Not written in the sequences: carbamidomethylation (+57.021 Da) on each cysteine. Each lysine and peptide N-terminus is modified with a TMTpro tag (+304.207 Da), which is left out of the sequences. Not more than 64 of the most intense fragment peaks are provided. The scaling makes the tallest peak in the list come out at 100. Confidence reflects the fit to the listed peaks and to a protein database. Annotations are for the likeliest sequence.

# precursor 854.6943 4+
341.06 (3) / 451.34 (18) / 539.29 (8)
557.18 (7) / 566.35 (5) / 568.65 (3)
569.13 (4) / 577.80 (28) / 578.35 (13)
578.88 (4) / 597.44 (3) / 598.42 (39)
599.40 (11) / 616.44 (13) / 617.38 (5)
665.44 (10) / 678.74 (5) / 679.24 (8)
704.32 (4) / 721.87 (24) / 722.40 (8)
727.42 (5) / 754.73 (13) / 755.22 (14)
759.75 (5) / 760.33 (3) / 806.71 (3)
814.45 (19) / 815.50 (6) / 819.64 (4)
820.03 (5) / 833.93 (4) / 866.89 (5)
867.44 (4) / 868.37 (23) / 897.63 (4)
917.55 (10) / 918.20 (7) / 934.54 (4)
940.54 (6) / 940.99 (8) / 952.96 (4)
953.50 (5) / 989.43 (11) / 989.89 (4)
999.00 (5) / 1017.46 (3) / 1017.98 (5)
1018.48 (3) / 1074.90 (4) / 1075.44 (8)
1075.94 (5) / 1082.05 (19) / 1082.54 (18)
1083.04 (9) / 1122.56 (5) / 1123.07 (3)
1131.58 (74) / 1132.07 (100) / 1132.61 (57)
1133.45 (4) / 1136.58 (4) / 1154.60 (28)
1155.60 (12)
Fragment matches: 1132.07 b17²⁺, 598.42 y2, 577.80 y8²⁺, 1154.60 y8, 814.45 y4, 1082.05 b16²⁺, 451.34 y1, 1155.60 y8 isotope, 599.40 y2 isotope, 917.55 b13²⁺, 815.50 y4 isotope, 727.42 y3, 1136.58 y8-H2O
Hits: {"LTVETCPHYLTLTAEEVPDGASEFK": 0.99}
Molecular formula: C140[13C]14H241N31[15N]4O49S
Explained intensity: 39%
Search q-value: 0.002
Protein: allantoinase (KY5_6613, A0A291QIU8)
Residues: 262-286
Neutral mass: 3414.748 Da

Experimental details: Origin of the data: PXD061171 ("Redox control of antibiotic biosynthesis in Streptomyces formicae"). In terms of species, the sample is from Streptomyces formicae. Sample details: material: whole-cell biomass; medium: SFM agar; time: 5 days growth. The digest was prepared with trypsin. The peptide ions were fragmented by CID; the mass spectrometer was Orbitrap Eclipse. MS2 resolution: low (0.5 m/z tolerance).